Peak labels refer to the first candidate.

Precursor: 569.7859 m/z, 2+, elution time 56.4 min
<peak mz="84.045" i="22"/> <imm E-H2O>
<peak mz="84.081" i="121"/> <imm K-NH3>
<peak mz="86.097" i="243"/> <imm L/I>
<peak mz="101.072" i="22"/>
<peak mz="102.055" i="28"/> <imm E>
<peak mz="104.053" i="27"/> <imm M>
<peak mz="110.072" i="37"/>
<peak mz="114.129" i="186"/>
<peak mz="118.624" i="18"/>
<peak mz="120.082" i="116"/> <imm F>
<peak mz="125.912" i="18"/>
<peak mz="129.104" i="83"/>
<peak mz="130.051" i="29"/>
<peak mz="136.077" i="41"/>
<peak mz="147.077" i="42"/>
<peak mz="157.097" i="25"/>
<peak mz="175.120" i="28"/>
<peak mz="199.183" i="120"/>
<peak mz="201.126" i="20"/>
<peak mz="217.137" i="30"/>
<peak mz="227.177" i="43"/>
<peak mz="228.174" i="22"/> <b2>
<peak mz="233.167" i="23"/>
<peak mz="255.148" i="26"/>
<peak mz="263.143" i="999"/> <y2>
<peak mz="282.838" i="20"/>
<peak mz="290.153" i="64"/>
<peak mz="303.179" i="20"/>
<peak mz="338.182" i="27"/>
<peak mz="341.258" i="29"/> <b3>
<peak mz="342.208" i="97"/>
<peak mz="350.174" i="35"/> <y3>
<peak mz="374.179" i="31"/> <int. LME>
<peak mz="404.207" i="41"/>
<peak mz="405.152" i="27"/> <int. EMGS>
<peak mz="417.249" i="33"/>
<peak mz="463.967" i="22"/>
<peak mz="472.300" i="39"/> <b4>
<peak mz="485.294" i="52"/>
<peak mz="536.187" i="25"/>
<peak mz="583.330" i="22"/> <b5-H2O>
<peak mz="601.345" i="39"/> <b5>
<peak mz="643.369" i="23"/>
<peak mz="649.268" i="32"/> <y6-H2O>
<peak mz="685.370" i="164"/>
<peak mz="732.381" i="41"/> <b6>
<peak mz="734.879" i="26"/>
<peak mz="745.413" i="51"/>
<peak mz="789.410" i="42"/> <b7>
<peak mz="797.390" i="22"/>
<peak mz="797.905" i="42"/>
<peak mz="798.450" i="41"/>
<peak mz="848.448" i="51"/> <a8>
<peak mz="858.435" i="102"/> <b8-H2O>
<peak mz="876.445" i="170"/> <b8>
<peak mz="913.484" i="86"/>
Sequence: KVLMEMGSPF 0.99
Modifications: none
Formula: C51H83N11O14S2
Matched intensity: 58%
Cleavages seen: 7 of 9
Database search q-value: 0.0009
Protein: Glutamate--glyoxylate aminotransferase 1 (GGAT1, Q9LR30)
Protein positions: 268-277
Organism: Arabidopsis thaliana
Peptide ends: one end was not made by the enzyme

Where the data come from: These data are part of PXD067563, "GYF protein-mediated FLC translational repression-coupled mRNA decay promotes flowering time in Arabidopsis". The sample material stems from Arabidopsis thaliana. Conditions of this sample: material: seedlings; time: 1 week old; genotype: wild type; treatment: GFP-Trap pull-down; extract: GFP-Trap immunoprecipitate, on-bead digest. Protein cleavage by trypsin. Instrument and fragmentation method: Orbitrap Eclipse, HCD.